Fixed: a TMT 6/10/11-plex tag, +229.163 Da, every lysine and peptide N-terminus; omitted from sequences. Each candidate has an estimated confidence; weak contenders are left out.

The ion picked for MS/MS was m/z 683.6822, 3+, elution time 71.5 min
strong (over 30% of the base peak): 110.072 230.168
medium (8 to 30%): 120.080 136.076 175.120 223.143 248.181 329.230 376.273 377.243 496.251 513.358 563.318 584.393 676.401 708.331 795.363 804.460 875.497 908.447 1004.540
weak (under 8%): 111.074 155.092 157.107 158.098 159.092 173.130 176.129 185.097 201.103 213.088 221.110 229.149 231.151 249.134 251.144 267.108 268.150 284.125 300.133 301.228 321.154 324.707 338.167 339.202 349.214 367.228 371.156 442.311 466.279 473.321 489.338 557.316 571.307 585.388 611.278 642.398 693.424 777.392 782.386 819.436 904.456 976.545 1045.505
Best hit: FWLQAEHLSPDASYR
ID confidence: almost certain
Elemental formula: C92[13C]4H138N23[15N]O26 | Explained intensity: 64% | From protein: Myomesin 2 (MYOM2, F7AS17) | Observed mass: 2048.025 Da | Residues the ladder does not order: F1-W2, A12-Y14
Annotation: Imm-H (110.072); intact tag (230.168); y7 (795.363); y4 (496.251); b6 (1004.540); b3 (676.401); b4 (804.460); b2 (563.318); Imm-F (120.080); y1 (175.120); y6 (708.331); y8 (908.447); b5 (875.497); Imm-Y (136.076); b7(2+) (571.307); Imm-W (159.092); Imm-H isotope (111.074); PD internal (213.088); a6 (976.545); y1-H2O (157.107); EH internal (267.108); y9 (1045.505); SPDA internal (371.156); y2-NH3 (321.154); PDA internal (284.125); y5 (611.278)

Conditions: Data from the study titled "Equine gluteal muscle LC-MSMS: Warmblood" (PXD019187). Source organism: Equus caballus. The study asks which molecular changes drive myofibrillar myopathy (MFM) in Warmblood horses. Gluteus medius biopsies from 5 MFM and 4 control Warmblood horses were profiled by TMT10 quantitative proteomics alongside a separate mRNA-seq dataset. Digestion protease: trypsin. Measurements were performed with Q Exactive HF as the instrument.